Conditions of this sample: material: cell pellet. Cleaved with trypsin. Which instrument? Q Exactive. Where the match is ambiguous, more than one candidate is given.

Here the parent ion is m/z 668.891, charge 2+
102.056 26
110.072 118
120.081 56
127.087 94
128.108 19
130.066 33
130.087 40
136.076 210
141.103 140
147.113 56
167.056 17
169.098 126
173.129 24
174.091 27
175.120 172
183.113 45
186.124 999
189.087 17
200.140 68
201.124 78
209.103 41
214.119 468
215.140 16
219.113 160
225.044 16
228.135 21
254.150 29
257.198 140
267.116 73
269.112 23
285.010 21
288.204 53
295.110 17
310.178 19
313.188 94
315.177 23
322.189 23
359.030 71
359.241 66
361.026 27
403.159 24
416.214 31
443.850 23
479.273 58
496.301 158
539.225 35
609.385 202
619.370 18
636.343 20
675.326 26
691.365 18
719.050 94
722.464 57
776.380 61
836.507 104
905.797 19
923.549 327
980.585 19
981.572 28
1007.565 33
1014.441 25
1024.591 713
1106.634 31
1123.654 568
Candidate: NVVTSNIIHALR
Confidence: confident
Modifications: none
Chemical formula: C58H101N19O17
Intensity explained: 71%
Backbone bonds with an ion: 10 of 11
Order not fixed by the main ion series: N1-V2
Fragment ions: 110.072 = Imm-H; 173.129 = int. VT-CO; 175.120 = y1; 183.113 = int. VT-H2O; 186.124 = a2; 189.087 = int. TS; 200.140 = int. NI-CO; 201.124 = int. VT; 209.103 = int. HA; 214.119 = b2; 228.135 = int. NI; 288.204 = y2; 313.188 = b3; 322.189 = int. IHA; 359.241 = y3; 416.214 = int. TSNI; 479.273 = y4-NH3; 496.301 = y4; 609.385 = y5; 722.464 = y6; 836.507 = y7; 923.549 = y8; 1007.565 = y9-NH3; 1024.591 = y9; 1106.634 = y10-NH3; 1123.654 = y10